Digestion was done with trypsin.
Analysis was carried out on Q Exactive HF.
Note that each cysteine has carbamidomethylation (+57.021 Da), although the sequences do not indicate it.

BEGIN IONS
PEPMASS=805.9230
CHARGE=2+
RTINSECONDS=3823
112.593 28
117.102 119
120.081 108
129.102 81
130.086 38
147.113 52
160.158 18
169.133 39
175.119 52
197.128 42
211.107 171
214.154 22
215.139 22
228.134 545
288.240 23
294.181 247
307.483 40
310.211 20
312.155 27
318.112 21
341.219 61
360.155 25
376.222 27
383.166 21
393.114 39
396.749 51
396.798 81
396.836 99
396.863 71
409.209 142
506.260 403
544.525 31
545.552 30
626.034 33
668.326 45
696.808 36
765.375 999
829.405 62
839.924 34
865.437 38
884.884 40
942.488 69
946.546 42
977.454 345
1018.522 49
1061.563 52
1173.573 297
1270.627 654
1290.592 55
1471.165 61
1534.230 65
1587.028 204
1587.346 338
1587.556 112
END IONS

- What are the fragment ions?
  F immonium (120.08); y1-H2O (129.10); y1-NH3 (130.09); y1 (147.11); internal PV-CO (169.13); internal PV (197.13); b2-NH3 (211.11); b2 (228.13); y2 (294.18); internal PVD (312.16); b3 (341.22); internal PDF (360.16); y3 (409.21); y4 (506.26); internal PVDQLD (668.33); y8 (977.45); y10 (1173.57); y11 (1270.63)

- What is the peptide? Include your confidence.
  - VQLPPVDQLDPDFK (99%)

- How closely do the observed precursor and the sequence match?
  Theory gives m/z 805.9249; the error is then -2.3 ppm.

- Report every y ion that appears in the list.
  y1, y2, y3, y4, y8, y10 and y11.